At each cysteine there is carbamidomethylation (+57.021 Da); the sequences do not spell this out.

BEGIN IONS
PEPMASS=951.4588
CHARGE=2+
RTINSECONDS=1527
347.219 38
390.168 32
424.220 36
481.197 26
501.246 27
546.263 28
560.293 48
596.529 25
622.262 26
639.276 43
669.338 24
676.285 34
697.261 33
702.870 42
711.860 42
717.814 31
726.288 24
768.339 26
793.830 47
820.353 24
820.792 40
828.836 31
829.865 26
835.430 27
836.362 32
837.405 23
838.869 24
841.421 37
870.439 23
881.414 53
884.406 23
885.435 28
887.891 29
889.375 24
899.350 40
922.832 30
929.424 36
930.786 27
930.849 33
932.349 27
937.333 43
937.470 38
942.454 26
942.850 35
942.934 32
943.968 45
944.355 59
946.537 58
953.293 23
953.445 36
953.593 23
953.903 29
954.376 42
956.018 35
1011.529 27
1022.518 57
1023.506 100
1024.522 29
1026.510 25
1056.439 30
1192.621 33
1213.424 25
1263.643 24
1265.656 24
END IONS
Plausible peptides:
* YGPYSAAGLPVEHHTFR (strong, 90%)
Elemental formula: C88H124N24O24; Calculated monoisotopic mass: 1900.9220 Da; Precursor error: -10.0 ppm; Intensity explained: 12%; Backbone bonds with an ion: 5 of 16; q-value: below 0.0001
Fragment matches:
ion	m/z
y4	560.29
b6	639.28
y15++	841.42
precursor-H2O++	942.45
y8	1022.52
y10	1192.62
y11	1263.64

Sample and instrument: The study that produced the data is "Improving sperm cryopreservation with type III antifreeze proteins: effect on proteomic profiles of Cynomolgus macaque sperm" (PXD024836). Experimental condition: organism: Macaca fascicularis; material: sperm. Protein cleavage by trypsin. Data acquired on timsTOF Pro.